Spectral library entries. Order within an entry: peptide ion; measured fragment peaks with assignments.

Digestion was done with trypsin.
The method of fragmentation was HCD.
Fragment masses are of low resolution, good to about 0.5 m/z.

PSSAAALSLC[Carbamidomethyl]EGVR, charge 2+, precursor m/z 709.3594
'120.05','42'
'121.15','19'
'127.10','25'
'129.11','35'
'143.01','17'
'155.00','23'
'157.02','24' [a2 or y1-H2O]
'173.03','39'
'175.08','50' [y1]
'177.95','26'
'185.02','22' [b2]
'186.00','19'
'186.99','17'
'197.02','20'
'199.16','24'
'201.12','24'
'216.02','20'
'217.04','19'
'226.01','35'
'230.02','16'
'231.00','35'
'244.07','33' [a3]
'246.15','23'
'249.00','19'
'254.11','51' [b3-H2O]
'266.08','44'
'272.02','23' [b3]
'284.99','16'
'303.11','70'
'304.19','28'
'309.13','17'
'325.21','22'
'331.16','20' [y3]
'343.05','19' [b4]
'454.13','21'
'473.26','17'
'547.09','17'
'597.12','23'
'625.08','16'
'663.31','17'
'667.35','17' [b8-H2O]
'678.53','19'
'703.85','16'
'764.23','49'
'765.31','17'
'807.88','17'
'820.35','100' [y7]
'823.68','18'
'834.18','17'
'866.47','16'
'892.29','16'
'895.32','16'
'915.35','19'
'933.36','80' [y8]
'934.37','28' [y8 isotope]
'1004.50','71' [y9]
'1005.79','18'
'1029.66','31'
'1030.32','16'
'1075.48','77' [y10]
'1076.41','27' [y10 isotope]
'1233.49','17' [y12]
'1320.55','45' [y13]
'1321.45','23' [y13 isotope]
Probability: 0.99